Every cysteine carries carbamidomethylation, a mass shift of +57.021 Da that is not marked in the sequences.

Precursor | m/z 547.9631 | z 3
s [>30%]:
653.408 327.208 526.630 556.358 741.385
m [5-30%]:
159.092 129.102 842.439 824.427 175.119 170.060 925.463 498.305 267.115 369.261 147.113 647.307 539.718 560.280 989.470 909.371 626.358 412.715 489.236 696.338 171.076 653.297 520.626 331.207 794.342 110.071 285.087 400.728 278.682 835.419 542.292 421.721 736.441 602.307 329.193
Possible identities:
  RIVEQDTM[+15.9949]PPKGVR (prob. 99%)
Molecular formula: C69H120N22O22S
Monoisotopic mass: 1640.8668 Da
Precursor error: +0.4 ppm
Matched intensity: 66%
Backbone bonds with an ion: 9 of 13
Order not shown by the fragments: R1-V3, P10-K11, G12-V13
Peaks accounted for: y6 = 653.408, y6(2+) = 327.208, precursor-CH4SO(3+) = 526.630, y5 = 556.358, b6 = 741.385, b7 = 842.439, b7-H2O = 824.427, y1 = 175.119, b4 = 498.305, b3 = 369.261, b8 = 989.470, b5 = 626.358, b7-H2O(2+) = 412.715, y3 = 331.207, y7(2+) = 400.728, y5(2+) = 278.682, precursor-NH3(3+) = 542.292, b7(2+) = 421.721, y7-CH4SO = 736.441

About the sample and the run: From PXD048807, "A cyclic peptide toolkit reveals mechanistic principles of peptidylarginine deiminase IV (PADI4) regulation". The biological material was derived from Mus musculus. The sample: strain: E14 mouse embryonic stem cells; material: cell lysate; genotype: stable expression of human PADI4; extract: cyclic peptide pull-down. Proteolytic enzyme: trypsin. The instrument was Q Exactive, and the fragmentation method was HCD.